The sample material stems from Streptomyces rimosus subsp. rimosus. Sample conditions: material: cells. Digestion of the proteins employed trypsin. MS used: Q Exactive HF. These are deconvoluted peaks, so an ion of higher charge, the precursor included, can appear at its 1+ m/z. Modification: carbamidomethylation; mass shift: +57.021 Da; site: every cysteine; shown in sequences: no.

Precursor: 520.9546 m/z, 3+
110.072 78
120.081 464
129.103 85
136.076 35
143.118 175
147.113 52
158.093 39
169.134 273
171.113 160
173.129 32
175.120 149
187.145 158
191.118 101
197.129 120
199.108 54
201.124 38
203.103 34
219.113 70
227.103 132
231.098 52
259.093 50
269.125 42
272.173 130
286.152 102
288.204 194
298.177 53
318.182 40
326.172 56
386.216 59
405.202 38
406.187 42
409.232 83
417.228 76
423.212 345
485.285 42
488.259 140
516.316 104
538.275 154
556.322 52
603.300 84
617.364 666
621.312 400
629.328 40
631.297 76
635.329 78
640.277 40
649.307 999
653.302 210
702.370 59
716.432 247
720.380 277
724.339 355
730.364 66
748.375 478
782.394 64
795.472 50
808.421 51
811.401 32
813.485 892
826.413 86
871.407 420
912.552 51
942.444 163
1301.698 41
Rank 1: ERHPEVPVTVELR, 99%
Modified residues: none | Chemical formula: C68H113N21O21 | Bond coverage: 9 of 12 | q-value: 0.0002 | Organism: Streptomyces rimosus | Measured neutral mass: 1559.842 Da | Stretches of unproven order: E1-R2, P4-E5, V10-E11
Annotation:
* 110.07 = Imm-H
* 158.09 = y1-NH3
* 169.13 = int VP-CO
* 173.13 = int VT-CO
* 175.12 = y1
* 197.13 = int VP
* 199.11 = int PE-CO
* 201.12 = int VT
* 203.10 = b3-H2O²⁺
* 227.10 = int PE
* 269.13 = b2-NH3
* 286.15 = b2
* 288.20 = y2
* 298.18 = int PVT
* 326.17 = int PEV
* 405.20 = b3-H2O
* 406.19 = b3-NH3
* 423.21 = b3
* 516.32 = y4
* 617.36 = y5
* 621.31 = a5
* 631.30 = b5-H2O
* 649.31 = b5
* 716.43 = y6
* 720.38 = a6
* 730.36 = b6-H2O
* 748.38 = b6
* 795.47 = y7-H2O
* 813.49 = y7
* 912.55 = y8